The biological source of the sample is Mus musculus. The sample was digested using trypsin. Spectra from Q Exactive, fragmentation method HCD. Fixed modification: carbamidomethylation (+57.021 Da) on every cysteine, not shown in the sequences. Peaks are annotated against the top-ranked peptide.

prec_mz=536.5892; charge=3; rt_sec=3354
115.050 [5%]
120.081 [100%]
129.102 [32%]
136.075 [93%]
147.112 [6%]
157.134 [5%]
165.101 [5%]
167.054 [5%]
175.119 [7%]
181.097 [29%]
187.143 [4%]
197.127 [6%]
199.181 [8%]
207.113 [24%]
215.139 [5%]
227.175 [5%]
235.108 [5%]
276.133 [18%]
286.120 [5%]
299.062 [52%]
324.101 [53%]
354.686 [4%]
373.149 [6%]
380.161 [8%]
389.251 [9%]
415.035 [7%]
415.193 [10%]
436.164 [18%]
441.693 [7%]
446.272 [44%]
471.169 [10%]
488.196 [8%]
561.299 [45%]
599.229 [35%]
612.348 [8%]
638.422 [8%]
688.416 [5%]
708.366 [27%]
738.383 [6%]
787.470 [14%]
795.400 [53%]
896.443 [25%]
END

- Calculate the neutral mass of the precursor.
  Multiplying (m/z − 1.00728) by 3 gives a neutral mass of 1606.746 Da.

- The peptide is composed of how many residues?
  Residues: 12.

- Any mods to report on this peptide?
  Yes, this peptide carries a diglycine remnant of ubiquitin on K11.

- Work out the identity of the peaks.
  120.08 [F immonium], 129.10 [y1-H2O], 136.08 [Y immonium], 147.11 [y1], 187.14 [int. IT-CO], 197.13 [int. IT-H2O], 207.11 [int. SF-CO], 215.14 [int. IT], 235.11 [int. SF], 276.13 [int. FQ], 324.10 [b2], 354.69 [y5^2+], 389.25 [y2], 415.19 [int. DGK(gg)], 436.16 [int. CFQ], 446.27 [y3], 471.17 [b3], 561.30 [y4], 599.23 [b4], 708.37 [y5], 795.40 [y6], 896.44 [y7]

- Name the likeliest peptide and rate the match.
  YCFQITSFDGK(gg)K, secure, 99%